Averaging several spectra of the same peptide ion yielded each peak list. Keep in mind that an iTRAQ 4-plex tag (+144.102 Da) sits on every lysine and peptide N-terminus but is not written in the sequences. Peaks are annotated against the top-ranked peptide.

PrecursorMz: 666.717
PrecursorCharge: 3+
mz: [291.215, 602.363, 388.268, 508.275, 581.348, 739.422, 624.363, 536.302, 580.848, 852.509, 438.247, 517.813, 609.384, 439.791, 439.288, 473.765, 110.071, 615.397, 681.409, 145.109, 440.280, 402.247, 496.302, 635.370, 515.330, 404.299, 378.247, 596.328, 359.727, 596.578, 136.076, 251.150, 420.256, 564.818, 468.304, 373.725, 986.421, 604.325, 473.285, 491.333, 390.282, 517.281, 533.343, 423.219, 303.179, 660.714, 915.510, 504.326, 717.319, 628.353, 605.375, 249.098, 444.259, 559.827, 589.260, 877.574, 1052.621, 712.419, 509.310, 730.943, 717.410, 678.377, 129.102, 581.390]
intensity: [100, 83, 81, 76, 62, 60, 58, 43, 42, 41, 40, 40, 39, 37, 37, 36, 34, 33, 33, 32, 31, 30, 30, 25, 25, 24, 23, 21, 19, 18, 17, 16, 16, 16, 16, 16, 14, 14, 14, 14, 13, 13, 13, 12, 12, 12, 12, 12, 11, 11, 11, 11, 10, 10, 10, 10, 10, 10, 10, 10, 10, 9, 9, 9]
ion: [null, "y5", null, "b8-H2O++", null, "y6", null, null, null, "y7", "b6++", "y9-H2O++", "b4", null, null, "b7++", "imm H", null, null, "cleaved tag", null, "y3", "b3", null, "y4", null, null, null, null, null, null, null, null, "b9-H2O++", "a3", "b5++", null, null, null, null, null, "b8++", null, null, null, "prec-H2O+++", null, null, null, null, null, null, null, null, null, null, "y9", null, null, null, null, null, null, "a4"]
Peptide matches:
- LTHLHEASILHSLNLR - confident, 99%
Modifications: only the fixed ones
Molecular formula: C86[13C]3H148N27[15N]O24
Calculated mass: 1997.1292 Da
Residues whose order the peaks leave open: L1-H3, N14-R16

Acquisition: Sample: Plasmodium falciparum. Dissociation method: HCD.